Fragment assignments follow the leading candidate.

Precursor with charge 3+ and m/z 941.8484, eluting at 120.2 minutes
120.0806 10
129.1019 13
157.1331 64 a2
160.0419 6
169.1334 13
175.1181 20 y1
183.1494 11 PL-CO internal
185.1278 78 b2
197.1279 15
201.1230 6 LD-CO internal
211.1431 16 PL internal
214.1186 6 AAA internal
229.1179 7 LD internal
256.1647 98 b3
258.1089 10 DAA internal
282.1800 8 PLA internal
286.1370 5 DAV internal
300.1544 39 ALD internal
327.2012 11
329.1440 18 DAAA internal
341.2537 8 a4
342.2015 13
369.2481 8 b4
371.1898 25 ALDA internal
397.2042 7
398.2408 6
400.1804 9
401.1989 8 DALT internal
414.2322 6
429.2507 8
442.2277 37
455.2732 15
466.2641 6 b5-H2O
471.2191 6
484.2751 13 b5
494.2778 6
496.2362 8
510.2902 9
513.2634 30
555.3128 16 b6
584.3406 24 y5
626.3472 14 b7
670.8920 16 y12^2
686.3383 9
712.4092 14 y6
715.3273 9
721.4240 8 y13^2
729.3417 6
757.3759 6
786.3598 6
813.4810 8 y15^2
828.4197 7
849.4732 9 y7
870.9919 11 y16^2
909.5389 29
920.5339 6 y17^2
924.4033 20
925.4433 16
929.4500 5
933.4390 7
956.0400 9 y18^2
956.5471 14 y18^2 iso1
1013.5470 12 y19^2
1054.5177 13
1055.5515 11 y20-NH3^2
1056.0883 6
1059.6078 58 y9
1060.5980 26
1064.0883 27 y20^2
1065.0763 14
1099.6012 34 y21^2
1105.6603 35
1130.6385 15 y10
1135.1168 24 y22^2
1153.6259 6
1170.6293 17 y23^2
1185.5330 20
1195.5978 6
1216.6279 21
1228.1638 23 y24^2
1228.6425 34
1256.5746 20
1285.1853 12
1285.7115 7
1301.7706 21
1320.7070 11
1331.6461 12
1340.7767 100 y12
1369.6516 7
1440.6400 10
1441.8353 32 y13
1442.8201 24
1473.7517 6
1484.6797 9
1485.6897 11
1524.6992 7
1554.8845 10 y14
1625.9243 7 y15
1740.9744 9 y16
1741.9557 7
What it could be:
1. AIALDAAATDAVDALTPLAPLHQPQALR	0.99
Calculated mass: 2822.5290 Da
Mass error: -2.0 ppm
Matched intensity: 59%
Bonds covered: 21 of 27
From protein: Acetate kinase (ackA, Q1MCE0)
Residues: 104-131

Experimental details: Proteolytic enzyme: trypsin. These are HCD spectra acquired on Orbitrap Exploris 480.